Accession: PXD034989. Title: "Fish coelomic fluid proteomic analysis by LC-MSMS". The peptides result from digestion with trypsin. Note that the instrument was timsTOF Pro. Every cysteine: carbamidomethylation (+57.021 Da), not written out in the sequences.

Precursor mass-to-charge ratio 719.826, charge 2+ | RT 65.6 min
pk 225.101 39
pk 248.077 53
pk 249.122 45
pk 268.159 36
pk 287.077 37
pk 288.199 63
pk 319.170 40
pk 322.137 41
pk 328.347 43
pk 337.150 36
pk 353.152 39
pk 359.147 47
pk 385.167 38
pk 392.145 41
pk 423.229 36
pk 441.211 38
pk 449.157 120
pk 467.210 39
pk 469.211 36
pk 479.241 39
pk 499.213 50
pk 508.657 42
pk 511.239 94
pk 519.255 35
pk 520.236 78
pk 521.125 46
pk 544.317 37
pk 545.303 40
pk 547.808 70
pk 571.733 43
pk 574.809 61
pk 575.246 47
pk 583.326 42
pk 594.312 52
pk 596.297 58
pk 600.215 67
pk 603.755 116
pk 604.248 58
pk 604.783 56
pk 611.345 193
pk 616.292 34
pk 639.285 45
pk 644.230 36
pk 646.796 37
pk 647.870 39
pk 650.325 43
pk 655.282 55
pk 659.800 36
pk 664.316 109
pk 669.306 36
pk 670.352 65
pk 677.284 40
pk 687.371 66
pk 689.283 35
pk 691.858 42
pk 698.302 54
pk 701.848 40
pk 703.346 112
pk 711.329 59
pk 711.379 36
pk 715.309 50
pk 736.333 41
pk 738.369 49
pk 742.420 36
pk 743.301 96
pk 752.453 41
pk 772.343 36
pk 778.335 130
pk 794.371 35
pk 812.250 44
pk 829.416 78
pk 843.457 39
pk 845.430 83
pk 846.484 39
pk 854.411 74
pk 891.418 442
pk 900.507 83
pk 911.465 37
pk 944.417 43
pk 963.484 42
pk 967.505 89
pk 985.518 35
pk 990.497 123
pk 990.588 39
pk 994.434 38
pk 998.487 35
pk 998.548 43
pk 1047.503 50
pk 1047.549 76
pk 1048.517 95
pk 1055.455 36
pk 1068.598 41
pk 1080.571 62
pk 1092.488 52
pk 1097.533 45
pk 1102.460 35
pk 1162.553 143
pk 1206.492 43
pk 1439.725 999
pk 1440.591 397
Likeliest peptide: FEDGVLDEDFPR
Probability: 0.90
Modifications: none
Molecular formula: C64H91N15O23
Share of listed intensity explained: 14%
Cleavages seen: 5 of 11
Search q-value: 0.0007
Neutral mass: 1437.637 Da
Peak labels: a(2) at 249.122; b(3) at 392.145; y(6) at 778.335; y(7) at 891.418; y(8) at 990.497; y(9) at 1047.503; y(10) at 1162.553